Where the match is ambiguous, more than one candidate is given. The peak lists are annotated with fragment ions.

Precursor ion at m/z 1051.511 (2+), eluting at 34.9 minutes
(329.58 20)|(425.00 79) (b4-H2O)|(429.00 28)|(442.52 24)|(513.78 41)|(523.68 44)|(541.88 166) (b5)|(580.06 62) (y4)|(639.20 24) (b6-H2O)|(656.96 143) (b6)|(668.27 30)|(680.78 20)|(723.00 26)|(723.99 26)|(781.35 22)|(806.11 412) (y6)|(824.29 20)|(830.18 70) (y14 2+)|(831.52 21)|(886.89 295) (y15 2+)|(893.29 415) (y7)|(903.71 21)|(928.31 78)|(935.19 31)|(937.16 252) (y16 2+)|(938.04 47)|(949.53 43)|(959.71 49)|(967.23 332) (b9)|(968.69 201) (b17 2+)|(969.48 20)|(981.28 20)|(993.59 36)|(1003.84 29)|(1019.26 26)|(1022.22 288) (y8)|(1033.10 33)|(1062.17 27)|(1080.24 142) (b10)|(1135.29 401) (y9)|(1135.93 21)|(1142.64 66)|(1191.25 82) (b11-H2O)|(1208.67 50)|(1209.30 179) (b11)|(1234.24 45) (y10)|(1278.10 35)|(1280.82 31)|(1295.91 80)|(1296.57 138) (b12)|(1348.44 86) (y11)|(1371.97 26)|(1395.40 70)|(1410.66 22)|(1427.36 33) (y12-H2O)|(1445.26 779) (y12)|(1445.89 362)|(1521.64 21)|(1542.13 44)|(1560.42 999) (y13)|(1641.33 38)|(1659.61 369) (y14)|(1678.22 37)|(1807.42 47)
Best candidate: DITIVDPNVIESPEREEM(+15.99)
Chance of being right: 0.99
PTMs: oxidation on M18
Elemental formula: C88H144N22O35S
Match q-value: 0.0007
Protein's organism: Trichococcus patagoniensis

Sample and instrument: Species: Trichococcus patagoniensis. Recorded for this sample: strain: DSM 18806T; material: cells; treatment: growth at 0 °C; extract: French press lysate, in-gel tryptic digest; fraction: gel slice b. The peptides result from digestion with trypsin. Data were collected with CID fragmentation on LTQ Orbitrap. The fragment scans are low resolution (about ±0.5 m/z).